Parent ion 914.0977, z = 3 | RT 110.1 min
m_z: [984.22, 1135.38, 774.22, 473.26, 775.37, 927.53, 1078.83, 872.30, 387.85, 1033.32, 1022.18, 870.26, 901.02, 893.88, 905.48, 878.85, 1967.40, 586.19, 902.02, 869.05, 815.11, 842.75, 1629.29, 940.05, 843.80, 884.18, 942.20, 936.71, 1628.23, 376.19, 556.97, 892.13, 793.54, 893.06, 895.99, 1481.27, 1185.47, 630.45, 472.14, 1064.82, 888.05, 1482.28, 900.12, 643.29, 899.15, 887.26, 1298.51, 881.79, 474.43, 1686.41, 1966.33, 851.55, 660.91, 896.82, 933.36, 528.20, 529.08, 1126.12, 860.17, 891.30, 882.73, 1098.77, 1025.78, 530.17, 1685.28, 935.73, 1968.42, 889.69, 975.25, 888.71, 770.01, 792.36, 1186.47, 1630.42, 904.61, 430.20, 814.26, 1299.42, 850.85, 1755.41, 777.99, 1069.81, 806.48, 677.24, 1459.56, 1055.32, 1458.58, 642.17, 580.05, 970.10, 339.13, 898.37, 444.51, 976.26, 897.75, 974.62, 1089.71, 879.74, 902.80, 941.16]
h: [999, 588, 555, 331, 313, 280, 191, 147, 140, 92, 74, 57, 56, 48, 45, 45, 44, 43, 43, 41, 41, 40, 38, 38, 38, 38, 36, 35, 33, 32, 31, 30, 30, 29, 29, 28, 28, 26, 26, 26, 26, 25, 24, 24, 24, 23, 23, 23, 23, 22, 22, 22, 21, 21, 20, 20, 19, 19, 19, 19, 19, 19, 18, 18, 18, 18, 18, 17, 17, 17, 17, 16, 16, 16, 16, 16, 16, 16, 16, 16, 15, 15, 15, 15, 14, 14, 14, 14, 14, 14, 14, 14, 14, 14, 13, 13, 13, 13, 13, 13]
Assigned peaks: 376.19 [y1], 387.85 [y5++], 472.14 [b2], 556.97 [y9++], 630.45 [y10++], 774.22 [y5], 775.37 [y5 isotope], 815.11 [b12++], 892.13 [b14++], 895.99 [y15-H2O++], 927.53 [b15++], 984.22 [b16++], 1135.38 [y19++]
Proposed sequence: (+229.16)-NQDDDDDDDGFFGPALPPGFK(+229.16)
How sure: 0.99
Modified residues: a TMT 6/10/11-plex tag on the N-terminus and a TMT 6/10/11-plex tag on K21; Molecular formula: C116[13C]8H176N26[15N]2O42; Calculated mass: 2739.2706 Da; Error: +0.2 ppm; Matched intensity: 53%; Bonds covered: 7 of 20; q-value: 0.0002; Measured neutral mass: 2739.271 Da

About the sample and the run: Derived from Mus musculus. The proteins had been digested by trypsin. Fragmentation by CID. Fragment masses are of low resolution, good to about 0.5 m/z.